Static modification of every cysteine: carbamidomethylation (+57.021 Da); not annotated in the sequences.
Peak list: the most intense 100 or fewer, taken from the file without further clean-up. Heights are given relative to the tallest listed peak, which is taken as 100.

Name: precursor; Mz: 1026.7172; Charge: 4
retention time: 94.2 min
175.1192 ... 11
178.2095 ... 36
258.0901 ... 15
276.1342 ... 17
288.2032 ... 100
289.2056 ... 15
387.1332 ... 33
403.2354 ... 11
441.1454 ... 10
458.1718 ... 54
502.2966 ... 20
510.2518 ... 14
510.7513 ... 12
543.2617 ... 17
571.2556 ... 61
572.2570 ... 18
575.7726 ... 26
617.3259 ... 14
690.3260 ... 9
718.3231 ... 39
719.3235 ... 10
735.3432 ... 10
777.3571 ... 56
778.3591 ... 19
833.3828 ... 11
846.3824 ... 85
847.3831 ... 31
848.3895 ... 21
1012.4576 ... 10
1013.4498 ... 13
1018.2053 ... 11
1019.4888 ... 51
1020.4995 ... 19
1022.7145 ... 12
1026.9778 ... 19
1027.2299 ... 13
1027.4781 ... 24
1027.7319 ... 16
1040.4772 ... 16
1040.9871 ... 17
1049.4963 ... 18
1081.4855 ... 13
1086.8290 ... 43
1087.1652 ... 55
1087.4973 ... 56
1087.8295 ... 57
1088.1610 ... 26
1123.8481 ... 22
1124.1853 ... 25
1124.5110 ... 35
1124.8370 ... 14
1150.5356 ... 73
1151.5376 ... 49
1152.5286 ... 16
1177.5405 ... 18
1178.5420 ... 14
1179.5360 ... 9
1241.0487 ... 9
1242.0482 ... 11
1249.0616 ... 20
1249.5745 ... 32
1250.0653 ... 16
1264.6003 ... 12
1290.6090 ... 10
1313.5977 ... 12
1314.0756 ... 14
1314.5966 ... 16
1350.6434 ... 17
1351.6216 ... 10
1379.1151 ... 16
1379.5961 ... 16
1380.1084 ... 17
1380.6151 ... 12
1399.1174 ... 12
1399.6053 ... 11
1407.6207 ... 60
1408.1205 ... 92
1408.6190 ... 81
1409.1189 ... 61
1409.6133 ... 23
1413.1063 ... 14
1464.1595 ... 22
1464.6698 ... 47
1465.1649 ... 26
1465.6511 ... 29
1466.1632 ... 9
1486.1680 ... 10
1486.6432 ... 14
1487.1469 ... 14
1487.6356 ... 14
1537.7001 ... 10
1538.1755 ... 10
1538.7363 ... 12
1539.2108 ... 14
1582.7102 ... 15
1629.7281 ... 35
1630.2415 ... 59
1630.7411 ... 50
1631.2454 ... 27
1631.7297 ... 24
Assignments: 175.1192 (y1 +R), 288.2032 (y2 +I), 403.2354 (y3 +D), 502.2966 (y4 +V), 617.3259 (y5 +D), 777.3571 (y6 +C), 1019.4888 (y7 +K[GG]), 510.2518 (y7^2+), 1150.5356 (y8 +M), 575.7726 (y8^2+), 1350.6434 (y10 +SI), 1040.4772 (y16^2+), 1249.0616 (y20^2+), 1313.5977 (y21^2+ +E), 1379.1151 (y22^2+ +M), 1407.6207 (y23^2+ +G), 1464.1595 (y24^2+ +L), 1537.7001 (y25^2+ +F), 1629.7281 (y27^2+ +PS), 1086.8290 (y27^3+), 258.0901 (b2 +CP), 387.1332 (b3 +E), 458.1718 (b4 +A), 571.2556 (b5 +L), 718.3231 (b6 +F), 846.3824 (b7 +Q), 1177.5405 (b10 +PSF), 1290.6090 (b11 +L), 1081.4855 (b19^2+), 1399.1174 (y23-NH3^2+), 1012.4576 (b9-H2O), 1013.4498 (b9-NH3), 543.2617 (a5), 690.3260 (a6), 276.1342 (internal FQ), 289.2056 (y2 M+1), 510.7513 (y7^2+ M+1), 572.2570 (b5 M+1), 719.3235 (b6 M+1), 778.3591 (y6 M+1), 847.3831 (b7 M+1), 848.3895 (b7 M+2), 1020.4995 (y7 M+1), 1040.9871 (y16^2+ M+1), 1087.1652 (y27^3+ M+1), 1087.4973 (y27^3+ M+2), 1087.8295 (y27^3+ M+3), 1151.5376 (y8 M+1), 1178.5420 (b10 M+1), 1179.5360 (b10 M+2), 1408.1205 (y23^2+ M+1), 1408.6190 (y23^2+ M+2), 1409.1189 (y23^2+ M+3), 1464.6698 (y24^2+ M+1), 1465.1649 (y24^2+ M+2), 1630.2415 (y27^2+ M+1), 1630.7411 (y27^2+ M+2), 1631.2454 (y27^2+ M+3)
Potential peptides: {"CPEALFQPSFLGMESCGIHETTFNSIMK[GG]CDVDIR": 0.99}
Modifications: a diglycine remnant of ubiquitin on K28
Chemical formula: C175H271N47O57S5
Calculated mass: 4102.8356 Da
Precursor error: +1.0 ppm
Explained intensity: 73%
Bonds covered: 23 of 33
Neutral mass: 4102.840 Da
Order not fixed by the main ion series: C1-P2, P8-S9, S15-I18, E20-N24, S25-I26

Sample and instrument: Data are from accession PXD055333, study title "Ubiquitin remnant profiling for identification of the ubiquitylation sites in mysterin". Origin (species): Homo sapiens. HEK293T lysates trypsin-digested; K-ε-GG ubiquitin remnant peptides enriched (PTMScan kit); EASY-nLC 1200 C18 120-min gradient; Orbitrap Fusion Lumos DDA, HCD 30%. Conditions of this sample: strain: HEK293T; material: cells; genotype: mysterin RING finger mutant (H4014N) overexpression; extract: K-ε-GG ubiquitin remnant peptide enrichment. The protein sample was treated with trypsin for digestion. The spectra come from Orbitrap Fusion Lumos, and fragmentation was by HCD.